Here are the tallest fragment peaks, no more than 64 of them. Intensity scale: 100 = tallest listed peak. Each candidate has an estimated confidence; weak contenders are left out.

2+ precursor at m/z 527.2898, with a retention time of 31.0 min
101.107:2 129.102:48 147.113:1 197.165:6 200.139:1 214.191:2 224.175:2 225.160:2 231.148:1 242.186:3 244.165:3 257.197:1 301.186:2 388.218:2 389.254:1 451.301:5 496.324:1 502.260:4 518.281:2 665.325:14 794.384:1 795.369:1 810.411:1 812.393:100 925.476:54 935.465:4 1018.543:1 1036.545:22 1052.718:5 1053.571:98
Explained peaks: y7 812.393 | precursor 1053.571 | y8 925.476 | y1-H2O 129.102 | y6 665.325 | y5 502.260 | b2 242.186 | y2 244.165 | y4 388.218 | b2-NH3 225.160 | a1 101.107 | y3 301.186 | a2 214.191 | precursor-H2O^2 518.281 | b2-H2O 224.175 | y1 147.113 | b7 810.411 | y7-H2O 794.384 | y7-NH3 795.369 | b3 389.254
ID: KIFYNSGPK
Reliability: confident
Chemical formula: C50H76N12O13; Calculated mass: 1052.5655 Da; Mass error: -0.4 ppm; Cleavages seen: 8 of 8; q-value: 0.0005; Taxon: Homo sapiens

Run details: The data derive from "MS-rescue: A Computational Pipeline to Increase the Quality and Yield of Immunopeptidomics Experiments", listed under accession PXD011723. Taxon: Homo sapiens. Sample details: strain: Jurkat; material: cells; health: T-cell acute lymphoblastic leukemia; treatment: lysis with Triton X-100; dose: 0.113% (w/v); detergent concentration: high relative to critical micelle concentration; extract: HLA class I immunoprecipitation (W6/32); fraction: pooled odd fractions. Which protease was used? None; the peptides were measured undigested. The instrument was Orbitrap Fusion Lumos.